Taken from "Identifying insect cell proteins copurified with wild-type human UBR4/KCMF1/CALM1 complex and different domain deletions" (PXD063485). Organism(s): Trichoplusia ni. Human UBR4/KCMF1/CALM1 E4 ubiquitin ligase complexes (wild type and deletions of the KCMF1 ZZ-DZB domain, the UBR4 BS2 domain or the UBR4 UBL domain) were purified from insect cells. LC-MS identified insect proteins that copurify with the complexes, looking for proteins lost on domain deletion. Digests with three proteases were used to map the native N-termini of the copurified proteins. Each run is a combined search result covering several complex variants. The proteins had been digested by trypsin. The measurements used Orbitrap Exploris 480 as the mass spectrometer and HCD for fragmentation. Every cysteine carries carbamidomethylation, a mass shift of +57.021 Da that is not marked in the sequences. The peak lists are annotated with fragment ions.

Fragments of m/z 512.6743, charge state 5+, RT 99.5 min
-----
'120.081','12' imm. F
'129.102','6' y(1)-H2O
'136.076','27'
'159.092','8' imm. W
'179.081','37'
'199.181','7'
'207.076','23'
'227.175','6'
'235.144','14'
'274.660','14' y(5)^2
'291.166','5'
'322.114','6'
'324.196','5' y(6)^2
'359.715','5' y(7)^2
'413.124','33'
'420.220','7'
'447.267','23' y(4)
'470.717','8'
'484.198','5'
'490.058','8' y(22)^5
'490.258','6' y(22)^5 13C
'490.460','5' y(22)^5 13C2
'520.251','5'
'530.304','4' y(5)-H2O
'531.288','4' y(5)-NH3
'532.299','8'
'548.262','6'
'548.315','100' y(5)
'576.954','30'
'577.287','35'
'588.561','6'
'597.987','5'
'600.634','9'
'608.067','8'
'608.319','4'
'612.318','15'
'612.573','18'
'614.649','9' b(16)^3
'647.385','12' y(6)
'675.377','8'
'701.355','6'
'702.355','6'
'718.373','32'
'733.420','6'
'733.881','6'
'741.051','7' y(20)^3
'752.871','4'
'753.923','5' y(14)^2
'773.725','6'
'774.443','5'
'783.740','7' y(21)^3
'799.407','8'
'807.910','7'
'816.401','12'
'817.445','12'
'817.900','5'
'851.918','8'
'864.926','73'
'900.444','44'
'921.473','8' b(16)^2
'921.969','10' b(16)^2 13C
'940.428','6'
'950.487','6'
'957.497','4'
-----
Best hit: IPQERGAWDVIRGTFDAVTGRSK
Chance of being right: 0.90
Close rivals: nothing close
Modified residues: none; Formula: C112H179N35O34; Precursor mass error: -0.1 ppm; Share of listed intensity explained: 31%; Source protein: Disks large homolog 5 (LOC113497825, A0A7E5VZ57); Location: 779-801; Protein's organism: Trichoplusia ni; Observed mass: 2558.335 Da